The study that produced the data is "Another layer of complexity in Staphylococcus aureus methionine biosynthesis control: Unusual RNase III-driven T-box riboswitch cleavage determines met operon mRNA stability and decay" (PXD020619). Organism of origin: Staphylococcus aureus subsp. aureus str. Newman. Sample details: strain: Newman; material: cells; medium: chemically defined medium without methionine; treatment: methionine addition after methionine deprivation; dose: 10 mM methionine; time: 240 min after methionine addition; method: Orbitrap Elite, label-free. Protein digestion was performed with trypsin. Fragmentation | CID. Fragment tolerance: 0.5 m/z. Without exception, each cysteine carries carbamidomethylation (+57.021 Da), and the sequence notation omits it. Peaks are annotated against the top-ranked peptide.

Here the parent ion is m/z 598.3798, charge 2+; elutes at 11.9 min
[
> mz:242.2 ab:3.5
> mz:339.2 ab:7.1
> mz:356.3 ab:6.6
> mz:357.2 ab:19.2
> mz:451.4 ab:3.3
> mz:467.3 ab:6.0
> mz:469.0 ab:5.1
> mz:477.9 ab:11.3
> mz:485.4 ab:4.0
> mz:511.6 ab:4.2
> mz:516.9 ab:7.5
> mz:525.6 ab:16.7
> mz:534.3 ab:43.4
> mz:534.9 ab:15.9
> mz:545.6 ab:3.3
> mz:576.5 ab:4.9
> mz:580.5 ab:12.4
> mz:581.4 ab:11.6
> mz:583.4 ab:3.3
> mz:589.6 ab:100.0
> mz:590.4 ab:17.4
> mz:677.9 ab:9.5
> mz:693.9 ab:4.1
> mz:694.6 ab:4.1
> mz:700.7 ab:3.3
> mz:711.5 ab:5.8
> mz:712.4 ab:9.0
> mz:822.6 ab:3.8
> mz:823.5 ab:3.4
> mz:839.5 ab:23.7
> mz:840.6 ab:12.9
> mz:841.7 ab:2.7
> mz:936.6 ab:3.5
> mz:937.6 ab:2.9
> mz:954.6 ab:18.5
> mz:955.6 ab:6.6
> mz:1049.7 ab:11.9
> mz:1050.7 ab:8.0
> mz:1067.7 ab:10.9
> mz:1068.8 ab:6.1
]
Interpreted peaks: y3 +PLK at 357.2, y4 +K at 485.4, y6 +IN at 712.4, y7 +Q at 840.6, y8 +N at 954.6, y8^2+ at 477.9, y9 +L at 1067.7, y9^2+ at 534.3, b3 +KLN at 356.3, b6 +QIN at 711.5, b7 +K at 839.5, b8 +P at 936.6, b9 +L at 1049.7, b3-NH3 at 339.2, b5-NH3 at 580.5, precursor-H2O^2+ at 589.6, precursor-NH3^2+ at 590.4, y7 M+1 at 841.7, y8 M+1 at 955.6, y9 M+1 at 1068.8
ID: KLNQINKPLK
Estimated confidence: high, 99%
Molecular formula: C54H98N16O14 | Cleavages seen: 8 of 9 | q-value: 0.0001 | Protein's organism: Staphylococcus aureus | Order not shown by the fragments: I5-N6